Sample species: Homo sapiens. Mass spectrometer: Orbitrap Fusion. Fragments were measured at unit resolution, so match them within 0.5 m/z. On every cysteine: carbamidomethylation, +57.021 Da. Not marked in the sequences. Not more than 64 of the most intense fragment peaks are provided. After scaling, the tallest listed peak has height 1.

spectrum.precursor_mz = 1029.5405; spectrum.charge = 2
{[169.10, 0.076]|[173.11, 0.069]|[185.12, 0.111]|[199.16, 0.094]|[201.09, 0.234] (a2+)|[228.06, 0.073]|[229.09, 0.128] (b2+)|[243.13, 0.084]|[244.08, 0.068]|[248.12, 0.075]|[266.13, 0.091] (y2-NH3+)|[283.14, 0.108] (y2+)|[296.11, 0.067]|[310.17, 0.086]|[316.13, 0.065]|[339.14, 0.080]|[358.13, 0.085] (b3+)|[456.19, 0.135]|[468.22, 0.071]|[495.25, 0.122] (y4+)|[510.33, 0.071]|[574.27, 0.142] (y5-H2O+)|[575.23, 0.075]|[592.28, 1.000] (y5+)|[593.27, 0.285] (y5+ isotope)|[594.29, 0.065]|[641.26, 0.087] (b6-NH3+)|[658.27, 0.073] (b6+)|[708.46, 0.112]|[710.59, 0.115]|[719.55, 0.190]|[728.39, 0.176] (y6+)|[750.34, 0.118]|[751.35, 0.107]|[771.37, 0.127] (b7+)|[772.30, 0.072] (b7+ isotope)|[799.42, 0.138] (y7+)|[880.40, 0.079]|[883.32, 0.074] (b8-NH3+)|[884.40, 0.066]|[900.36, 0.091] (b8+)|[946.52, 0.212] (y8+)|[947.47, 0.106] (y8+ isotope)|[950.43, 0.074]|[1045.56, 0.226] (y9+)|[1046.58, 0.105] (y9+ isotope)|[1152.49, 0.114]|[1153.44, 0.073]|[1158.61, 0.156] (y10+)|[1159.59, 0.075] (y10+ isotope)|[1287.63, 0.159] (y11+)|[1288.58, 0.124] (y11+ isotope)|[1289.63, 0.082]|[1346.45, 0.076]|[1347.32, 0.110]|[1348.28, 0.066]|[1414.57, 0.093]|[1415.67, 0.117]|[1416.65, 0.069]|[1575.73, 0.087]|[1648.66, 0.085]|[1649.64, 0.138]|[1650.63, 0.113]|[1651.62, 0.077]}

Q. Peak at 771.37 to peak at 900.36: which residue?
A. The two peaks differ by 128.99; this matches glutamate (E), residue mass 129.04.

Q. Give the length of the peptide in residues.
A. 18 residues long.

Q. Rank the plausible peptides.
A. DLEGENIEIVFAK[+8.0142]PPDQK[+8.0142] - very strong

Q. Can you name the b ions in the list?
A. b2, b3, b6, b7 and b8.

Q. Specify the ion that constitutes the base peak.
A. It is y5+ at m/z 592.28: the last 5 residues (PPDQK), charge 1+.

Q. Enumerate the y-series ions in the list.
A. y2, y4, y5, y6, y7, y8, y9, y10 and y11.